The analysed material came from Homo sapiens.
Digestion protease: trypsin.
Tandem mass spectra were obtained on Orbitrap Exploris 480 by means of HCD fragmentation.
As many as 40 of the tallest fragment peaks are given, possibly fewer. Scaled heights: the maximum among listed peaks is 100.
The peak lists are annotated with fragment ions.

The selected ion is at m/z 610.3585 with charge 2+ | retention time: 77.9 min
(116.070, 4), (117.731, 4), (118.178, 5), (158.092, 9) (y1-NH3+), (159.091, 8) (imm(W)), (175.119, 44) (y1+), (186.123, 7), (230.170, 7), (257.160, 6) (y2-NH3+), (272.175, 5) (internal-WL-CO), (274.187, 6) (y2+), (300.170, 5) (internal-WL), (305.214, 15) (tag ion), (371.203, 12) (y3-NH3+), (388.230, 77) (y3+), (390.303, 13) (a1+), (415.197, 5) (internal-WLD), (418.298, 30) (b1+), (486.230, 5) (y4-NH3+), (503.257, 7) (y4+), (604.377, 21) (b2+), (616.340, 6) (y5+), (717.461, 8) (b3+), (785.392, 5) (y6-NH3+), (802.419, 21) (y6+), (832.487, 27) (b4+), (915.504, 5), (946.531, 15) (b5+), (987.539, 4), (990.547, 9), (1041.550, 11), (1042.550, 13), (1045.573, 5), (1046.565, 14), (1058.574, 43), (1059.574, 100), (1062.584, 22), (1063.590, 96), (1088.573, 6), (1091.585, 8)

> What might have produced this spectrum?
* (tmtpro)-IWLDNVR [99%]

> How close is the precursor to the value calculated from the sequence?
Error in ppm: -1.7 (calculated m/z 610.3595).

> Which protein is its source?
CD5 antigen-like (CD5L, O43866), residues 308 to 314; number of other genes with the same peptide: 1.